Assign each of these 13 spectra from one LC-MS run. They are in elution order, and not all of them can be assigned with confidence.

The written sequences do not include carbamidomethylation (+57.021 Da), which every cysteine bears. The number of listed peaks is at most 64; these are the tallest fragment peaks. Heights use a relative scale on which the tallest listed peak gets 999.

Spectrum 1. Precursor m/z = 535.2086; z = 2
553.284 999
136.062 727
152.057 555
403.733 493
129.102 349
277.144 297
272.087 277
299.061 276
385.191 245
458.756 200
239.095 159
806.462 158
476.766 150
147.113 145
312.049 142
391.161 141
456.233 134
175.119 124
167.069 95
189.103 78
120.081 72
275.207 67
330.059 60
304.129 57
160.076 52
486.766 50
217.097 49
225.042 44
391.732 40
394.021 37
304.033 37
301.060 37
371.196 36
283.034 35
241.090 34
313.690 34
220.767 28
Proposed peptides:
1) SDS[+79.9663]FPGSHR, tentative
2) S[+79.9663]DSFPGSHR, tentative
Measured neutral mass: 1068.403 Da
Matched peaks for the leading candidate:
553.284	y5
277.144	y5(2+)
272.087	b3-H3PO4
385.191	y7-H3PO4(2+)
456.233	y4
175.119	y1
120.081	imm F

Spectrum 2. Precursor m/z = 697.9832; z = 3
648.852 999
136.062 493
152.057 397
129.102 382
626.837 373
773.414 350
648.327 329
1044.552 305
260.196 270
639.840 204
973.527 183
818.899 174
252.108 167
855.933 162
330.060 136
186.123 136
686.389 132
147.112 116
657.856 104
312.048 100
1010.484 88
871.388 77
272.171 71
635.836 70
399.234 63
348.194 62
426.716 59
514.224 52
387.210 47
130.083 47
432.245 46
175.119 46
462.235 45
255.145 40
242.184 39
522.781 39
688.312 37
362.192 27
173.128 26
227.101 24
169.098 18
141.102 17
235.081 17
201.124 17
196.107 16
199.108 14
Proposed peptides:
1) GKGGVTGS[+79.9663]PEASISGS[+79.9663]KGDLK, leaning
2) GKGGVT[+79.9663]GSPEASISGS[+79.9663]KGDLK, doubtful
3) GKGGVTGS[+79.9663]PEASIS[+79.9663]GSKGDLK, doubtful
Measured neutral mass: 2090.928 Da
Matched peaks for the leading candidate:
129.102	y1-H2O
773.414	y8-H3PO4
260.196	y2
973.527	y10-H3PO4
186.123	b2
147.112	y1
1010.484	b12-H3PO4
871.388	y8
635.836	y13-H3PO4(2+)
399.234	b5
426.716	b10-H3PO4(2+)
387.210	y8-H3PO4(2+)
432.245	y4
462.235	b11-H3PO4(2+)
242.184	y2-H2O
522.781	y11-H3PO4(2+)
362.192	b9-H3PO4(2+)
169.098	b2-NH3

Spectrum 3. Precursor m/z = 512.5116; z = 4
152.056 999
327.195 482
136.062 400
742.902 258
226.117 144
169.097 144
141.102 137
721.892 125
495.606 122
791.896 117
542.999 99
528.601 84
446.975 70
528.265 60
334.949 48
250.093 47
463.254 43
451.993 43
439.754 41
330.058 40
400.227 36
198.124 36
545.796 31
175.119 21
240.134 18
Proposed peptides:
1) APAPQPPSLPDRS[+79.9663]PRPQR, fairly confident
Molecular formula: C85H140N29O28P; Measured neutral mass: 2046.017 Da
Matched peaks:
327.195	y5(2+)
742.902	y13-H3PO4(2+)
169.097	b2
141.102	a2
791.896	y13(2+)
528.601	y13(3+) 13C
528.265	y13(3+)
439.754	y7-H3PO4(2+)
400.227	y3
545.796	y9-H3PO4(2+)
175.119	y1
240.134	b3

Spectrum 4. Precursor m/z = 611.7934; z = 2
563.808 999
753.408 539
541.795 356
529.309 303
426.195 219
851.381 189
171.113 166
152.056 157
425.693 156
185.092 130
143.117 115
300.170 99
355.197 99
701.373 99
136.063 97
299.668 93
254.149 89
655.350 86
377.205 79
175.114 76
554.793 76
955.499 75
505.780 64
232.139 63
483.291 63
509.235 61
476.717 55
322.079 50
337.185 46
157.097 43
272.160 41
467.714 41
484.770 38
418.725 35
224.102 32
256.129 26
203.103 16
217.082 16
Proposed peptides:
1) VATTPGS[+79.9663]PSLGR, fairly confident
Molecular formula: C48H84N15O20P; Measured neutral mass: 1221.572 Da
Matched peaks:
529.309	y5
171.113	b2
425.693	y8(2+)
143.117	a2
355.197	b4-H2O
299.668	y6-H3PO4(2+)
254.149	b3-H2O
655.350	y7-H3PO4
232.139	y2
322.079	internal-PGS[+79.9663]
272.160	b3
256.129	internal-TPG

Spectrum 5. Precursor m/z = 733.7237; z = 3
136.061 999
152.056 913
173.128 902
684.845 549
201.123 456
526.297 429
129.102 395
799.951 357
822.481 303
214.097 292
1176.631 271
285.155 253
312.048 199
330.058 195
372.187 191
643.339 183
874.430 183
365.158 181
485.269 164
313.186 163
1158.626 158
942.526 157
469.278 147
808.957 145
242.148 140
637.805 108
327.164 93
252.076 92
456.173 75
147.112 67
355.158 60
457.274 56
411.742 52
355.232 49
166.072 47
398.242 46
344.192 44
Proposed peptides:
1) SLGNILQAKPTSS[+79.9663]PAKGPPQK, tentative
2) SLGNILQAKPTS[+79.9663]SPAKGPPQK, doubtful
3) SLGNILQAKPT[+79.9663]SSPAKGPPQK, doubtful
Measured neutral mass: 2198.149 Da
Matched peaks for the leading candidate:
173.128	a2
201.123	b2
526.297	y5
129.102	y1-H2O
822.481	y8
1176.631	y12-H3PO4
285.155	internal-LGN
372.187	b4
485.269	b5
313.186	internal-LQA
469.278	y4
808.957	y16-H3PO4(2+)
637.805	y12(2+)
147.112	y1
355.158	b4-NH3
457.274	a5
411.742	y8(2+)
355.232	internal-ILQ
398.242	internal-LGNI
344.192	a4

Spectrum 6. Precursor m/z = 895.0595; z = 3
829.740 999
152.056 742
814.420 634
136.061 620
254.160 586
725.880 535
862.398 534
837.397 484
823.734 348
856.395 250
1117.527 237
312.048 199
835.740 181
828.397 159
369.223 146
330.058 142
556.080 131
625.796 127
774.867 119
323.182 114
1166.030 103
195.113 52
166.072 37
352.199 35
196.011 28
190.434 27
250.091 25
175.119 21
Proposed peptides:
1) RPS[+79.9663]GTGTGPEDGRPSLGS[+79.9663]PYGQPPR, tentative
2) RPSGT[+79.9663]GTGPEDGRPSLGS[+79.9663]PYGQPPR, doubtful
3) RPSGTGT[+79.9663]GPEDGRPSLGS[+79.9663]PYGQPPR, doubtful
Measured neutral mass: 2682.157 Da
Matched peaks for the leading candidate:
814.420	y7
254.160	b2
725.880	y14-H3PO4(2+)
862.398	p-H3PO4(3+)
369.223	y3
625.796	b13-H3PO4(2+)
774.867	y14(2+)
323.182	b3-H3PO4
352.199	y3-NH3
175.119	y1

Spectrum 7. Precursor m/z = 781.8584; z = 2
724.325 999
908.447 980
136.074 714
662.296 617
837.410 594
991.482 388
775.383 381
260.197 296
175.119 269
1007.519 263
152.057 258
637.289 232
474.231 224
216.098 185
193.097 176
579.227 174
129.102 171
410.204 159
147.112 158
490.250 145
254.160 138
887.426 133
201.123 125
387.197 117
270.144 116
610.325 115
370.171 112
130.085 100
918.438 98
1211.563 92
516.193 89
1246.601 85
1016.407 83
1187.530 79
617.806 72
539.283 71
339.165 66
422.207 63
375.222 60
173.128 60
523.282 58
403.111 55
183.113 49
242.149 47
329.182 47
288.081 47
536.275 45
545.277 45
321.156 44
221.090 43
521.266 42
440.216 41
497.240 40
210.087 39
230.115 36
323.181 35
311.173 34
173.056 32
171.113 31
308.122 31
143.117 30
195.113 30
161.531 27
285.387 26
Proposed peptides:
1) LSS[+79.9663]STVAISYSPDR, tentative
2) LSSS[+79.9663]TVAISYSPDR, tentative
3) LSSST[+79.9663]VAISYSPDR, doubtful
Measured neutral mass: 1561.702 Da
Matched peaks for the leading candidate:
724.325	y6
908.447	y8
136.074	imm Y
837.410	y7
175.119	y1
1007.519	y9
637.289	y5
474.231	y4
410.204	y7-H2O(2+)
201.123	b2
387.197	y3
270.144	b3-H3PO4
370.171	y3-NH3
173.128	a2
183.113	b2-H2O
171.113	internal-VA
143.117	internal-VA-CO

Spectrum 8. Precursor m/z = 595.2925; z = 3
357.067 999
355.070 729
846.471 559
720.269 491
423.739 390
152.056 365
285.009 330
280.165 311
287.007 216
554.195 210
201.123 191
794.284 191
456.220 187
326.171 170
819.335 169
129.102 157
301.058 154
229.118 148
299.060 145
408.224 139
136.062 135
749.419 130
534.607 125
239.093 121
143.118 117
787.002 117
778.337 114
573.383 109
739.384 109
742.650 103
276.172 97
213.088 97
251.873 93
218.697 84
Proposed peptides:
1) RS[+79.9663]TEPSVTPDLLNFK, tentative
2) RST[+79.9663]EPSVTPDLLNFK, doubtful
Measured neutral mass: 1782.856 Da
Matched peaks for the leading candidate:
846.471	y7
720.269	b6-H2O
423.739	y7(2+)
554.195	b4
456.220	b4-H3PO4
326.171	internal-PDL
819.335	b7-H2O
129.102	y1-H2O
408.224	y3
749.419	y6
276.172	y2-H2O

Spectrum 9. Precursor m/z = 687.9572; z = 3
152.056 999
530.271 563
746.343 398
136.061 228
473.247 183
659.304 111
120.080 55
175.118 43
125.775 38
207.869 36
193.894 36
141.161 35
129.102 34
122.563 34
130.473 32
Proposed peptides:
1) FS[+79.9663]LCSDNLEGISEGPSNR, tentative
2) FSLCS[+79.9663]DNLEGISEGPSNR, tentative
Measured neutral mass: 2060.850 Da
Matched peaks for the leading candidate:
530.271	y5
746.343	y7
473.247	y4
659.304	y6
120.080	imm F
175.118	y1

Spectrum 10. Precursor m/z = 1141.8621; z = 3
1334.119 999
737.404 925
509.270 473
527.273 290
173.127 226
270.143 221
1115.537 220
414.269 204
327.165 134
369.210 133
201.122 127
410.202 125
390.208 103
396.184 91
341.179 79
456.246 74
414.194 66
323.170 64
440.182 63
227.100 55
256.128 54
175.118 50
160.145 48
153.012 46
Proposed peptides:
1) SISVSALPASDSPTPSFSEGLS[+79.9663]DTCIPLHASGR, doubtful
2) SISVSALPASDS[+79.9663]PTPSFSEGLSDTCIPLHASGR, doubtful
3) SISVSALPASDSPT[+79.9663]PSFSEGLSDTCIPLHASGR, doubtful
4) SISVSALPASDSPTPSFSEGLSDT[+79.9663]CIPLHASGR, doubtful
Measured neutral mass: 3422.564 Da
Matched peaks for the leading candidate:
737.404	y7
527.273	y5
173.127	a2
270.143	b3-H2O
369.210	y7(2+)
201.122	b2
390.208	y4
456.246	b5-H2O
256.128	internal-PAS
175.118	y1

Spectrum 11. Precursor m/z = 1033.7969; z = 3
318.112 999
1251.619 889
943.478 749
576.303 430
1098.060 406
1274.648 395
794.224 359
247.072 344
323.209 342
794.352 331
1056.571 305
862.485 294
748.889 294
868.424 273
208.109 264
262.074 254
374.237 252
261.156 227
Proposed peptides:
1) TGSSS[+79.9663]PPGGPPKPGSQLDSMLGS[+79.9663]LQSDLNK, doubtful
2) TGS[+79.9663]SSPPGGPPKPGSQLDSMLGS[+79.9663]LQSDLNK, doubtful
3) TGSS[+79.9663]SPPGGPPKPGSQLDSMLGS[+79.9663]LQSDLNK, doubtful
Measured neutral mass: 3098.369 Da
Matched peaks for the leading candidate:
1251.619	y25-H3PO4(2+)
943.478	y9-H3PO4
576.303	y5
1274.648	y12-H3PO4
323.209	internal-PPK
1056.571	y10-H3PO4
374.237	y3
261.156	y2

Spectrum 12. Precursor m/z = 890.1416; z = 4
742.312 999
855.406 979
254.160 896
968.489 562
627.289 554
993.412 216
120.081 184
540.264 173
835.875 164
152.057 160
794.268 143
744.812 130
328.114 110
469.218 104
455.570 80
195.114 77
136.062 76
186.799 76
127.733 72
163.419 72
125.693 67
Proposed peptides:
1) RPS[+79.9663]QGPPARS[+79.9663]PSQDFSFIEDTEILDSAMYR, doubtful
2) RPSQGPPARS[+79.9663]PS[+79.9663]QDFSFIEDTEILDSAMYR, doubtful
3) RPS[+79.9663]QGPPARSPS[+79.9663]QDFSFIEDTEILDSAMYR, doubtful
4) RPSQGPPARS[+79.9663]PSQDFS[+79.9663]FIEDTEILDSAMYR, doubtful
Measured neutral mass: 3556.537 Da
Matched peaks for the leading candidate:
742.312	y6
855.406	y7
254.160	b2
968.489	y8
627.289	y5
993.412	b17-NH3(2+)
120.081	imm F
540.264	y4
835.875	b15-H3PO4(2+)
744.812	b13-H2O(2+)
469.218	y3
195.114	internal-PP

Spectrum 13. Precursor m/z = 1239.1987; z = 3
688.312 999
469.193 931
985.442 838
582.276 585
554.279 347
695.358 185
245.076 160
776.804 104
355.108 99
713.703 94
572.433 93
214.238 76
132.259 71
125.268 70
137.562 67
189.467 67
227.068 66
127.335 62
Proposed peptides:
1) [-17.0265]-QLEDILSTYCVDNNQGGPGEDGAQGEPAEPEDAEK, tentative
Measured neutral mass: 3714.574 Da
Matched peaks:
688.312	y6
469.193	b4
985.442	y9
582.276	b5
554.279	a5
695.358	b6
245.076	internal-ED
227.068	internal-ED-H2O

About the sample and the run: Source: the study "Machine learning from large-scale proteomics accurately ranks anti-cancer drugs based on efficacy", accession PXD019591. Sample from Homo sapiens. Enzyme used for proteolysis: trypsin. Data acquired on Q Exactive Plus.